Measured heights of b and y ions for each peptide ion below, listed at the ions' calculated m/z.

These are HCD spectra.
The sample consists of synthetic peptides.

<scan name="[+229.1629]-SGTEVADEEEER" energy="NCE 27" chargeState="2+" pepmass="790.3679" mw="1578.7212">
<mz_array>691.289 889.446 304.162 175.119 1276.574 604.314 1018.489 433.204 562.247 774.419 976.422 703.382 1405.617 1147.532 877.353 317.202 1263.534 374.224</mz_array>
<intensity_array>1.000 0.976 0.585 0.415 0.354 0.268 0.268 0.219 0.219 0.183 0.183 0.171 0.171 0.159 0.146 0.134 0.098 0.061</intensity_array>
<assignment>"y(5)" "b(7)" "y(2)" "y(1)" "b(10)" "b(4)" "b(8)" "y(3)" "y(4)" "b(6)" "y(8)" "b(5)" "b(11)" "b(9)" "y(7)" "b(1)" "y(11)" "b(2)"</assignment>
</scan>

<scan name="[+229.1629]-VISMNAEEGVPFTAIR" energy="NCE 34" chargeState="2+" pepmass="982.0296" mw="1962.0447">
<mz_array>329.239 442.323 704.409 1259.650 529.355 860.499 175.119 1521.737 1160.582 774.438 1634.821 974.518 989.541 660.395 1103.560 1303.664 845.475 1189.621 1118.584 1434.705 359.240 460.288 288.203 803.477 1503.771 607.356</mz_array>
<intensity_array>1.000 0.550 0.420 0.360 0.330 0.300 0.290 0.240 0.210 0.200 0.200 0.190 0.180 0.160 0.160 0.150 0.130 0.130 0.120 0.090 0.060 0.060 0.040 0.030 0.030 0.020</intensity_array>
<assignment>"b(1)" "b(2)" "y(6)" "b(10)" "b(3)" "y(8)" "y(1)" "y(14)" "b(9)" "b(5)" "y(15)" "b(7)" "y(9)" "b(4)" "b(8)" "y(12)" "b(6)" "y(11)" "y(10)" "y(13)" "y(3)" "y(4)" "y(2)" "y(7)" "b(12)" "y(5)"</assignment>
</scan>

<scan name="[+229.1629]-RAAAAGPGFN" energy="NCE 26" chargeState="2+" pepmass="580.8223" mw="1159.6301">
<mz_array>514.796 441.261 434.203 491.225 670.420 727.441 412.751 133.061 881.515 280.129 599.383 364.224 386.271 562.262 528.346 1028.584 335.714 457.308 633.299</mz_array>
<intensity_array>1.000 0.190 0.160 0.130 0.120 0.120 0.090 0.070 0.070 0.060 0.060 0.050 0.040 0.040 0.030 0.030 0.020 0.010 0.010</intensity_array>
<assignment>"b(9)^2+" "b(8)^2+" "y(4)" "y(5)" "b(5)" "b(6)" "b(7)^2+" "y(1)" "b(8)" "y(2)" "b(4)" "b(6)^2+" "b(1)" "y(6)" "b(3)" "b(9)" "b(5)^2+" "b(2)" "y(7)"</assignment>
</scan>

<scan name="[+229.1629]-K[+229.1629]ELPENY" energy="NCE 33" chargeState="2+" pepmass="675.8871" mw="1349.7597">
<mz_array>528.329 585.350 829.555 716.471 522.219 463.807 296.124 587.428 1055.650 182.081 635.304 425.167 1169.693</mz_array>
<intensity_array>1.000 0.980 0.464 0.434 0.374 0.192 0.182 0.111 0.111 0.081 0.071 0.020 0.010</intensity_array>
<assignment>"b(5)^2+" "b(6)^2+" "b(3)" "b(2)" "y(4)" "b(4)^2+" "y(2)" "b(1)" "b(5)" "y(1)" "y(5)" "y(3)" "b(6)"</assignment>
</scan>

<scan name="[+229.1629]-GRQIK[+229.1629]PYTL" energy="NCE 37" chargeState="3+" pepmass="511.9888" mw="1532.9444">
<mz_array>222.150 233.150 493.266 521.350 132.102 286.179 443.293 684.435</mz_array>
<intensity_array>1.000 1.000 1.000 1.000 0.667 0.667 0.667 0.333</intensity_array>
<assignment>"b(2)^2+" "y(2)" "y(4)" "b(5)^2+" "y(1)" "b(3)^2+" "b(2)" "b(4)"</assignment>
</scan>

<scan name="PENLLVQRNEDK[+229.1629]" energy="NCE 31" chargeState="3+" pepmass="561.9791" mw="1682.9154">
<mz_array>729.417 615.854 793.939 794.441 559.312 672.396 227.103 341.146 509.778 376.276 454.230 445.748 491.303 567.314 734.388 620.345 666.382</mz_array>
<intensity_array>1.000 0.570 0.570 0.490 0.420 0.250 0.240 0.200 0.130 0.110 0.100 0.050 0.050 0.040 0.040 0.020 0.010</intensity_array>
<assignment>"y(10)^2+" "y(8)^2+" "y(11)^2+" "b(7)" "y(7)^2+" "y(9)^2+" "b(2)" "b(3)" "y(6)^2+" "y(1)" "b(4)" "y(5)^2+" "y(2)" "b(5)" "y(4)" "y(3)" "b(6)"</assignment>
</scan>

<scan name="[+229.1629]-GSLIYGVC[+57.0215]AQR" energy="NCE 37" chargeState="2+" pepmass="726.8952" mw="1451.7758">
<mz_array>820.477 175.119 600.392 487.308 853.398 374.224 919.545 1079.567 763.455 1278.671 690.335 966.483 287.192 1166.599 1150.613 534.245 303.178</mz_array>
<intensity_array>1.000 0.900 0.850 0.680 0.520 0.470 0.400 0.350 0.330 0.280 0.270 0.270 0.170 0.170 0.150 0.080 0.050</intensity_array>
<assignment>"b(6)" "y(1)" "b(4)" "b(3)" "y(7)" "b(2)" "b(7)" "y(9)" "b(5)" "b(10)" "y(6)" "y(8)" "b(1)" "y(10)" "b(9)" "y(4)" "y(2)"</assignment>
</scan>

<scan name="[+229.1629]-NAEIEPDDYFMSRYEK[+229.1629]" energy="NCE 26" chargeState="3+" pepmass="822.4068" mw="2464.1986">
<mz_array>676.847 734.361 840.400 786.419 1113.526 998.499 376.276 961.464 544.293 657.377 1061.504 344.213 668.382 904.922 415.250 1025.985 1045.472 899.419 505.318 1276.589 595.315</mz_array>
<intensity_array>1.000 0.560 0.550 0.370 0.370 0.220 0.210 0.190 0.180 0.130 0.110 0.100 0.100 0.100 0.070 0.070 0.070 0.060 0.040 0.040 0.030</intensity_array>
<assignment>"y(8)^2+" "y(9)^2+" "y(11)^2+" "b(5)" "b(8)" "b(7)" "y(1)" "y(13)^2+" "b(3)" "b(4)" "y(15)^2+" "b(1)" "y(3)" "y(12)^2+" "b(2)" "y(14)^2+" "b(15)^2+" "b(13)^2+" "y(2)" "b(9)" "y(7)^2+"</assignment>
</scan>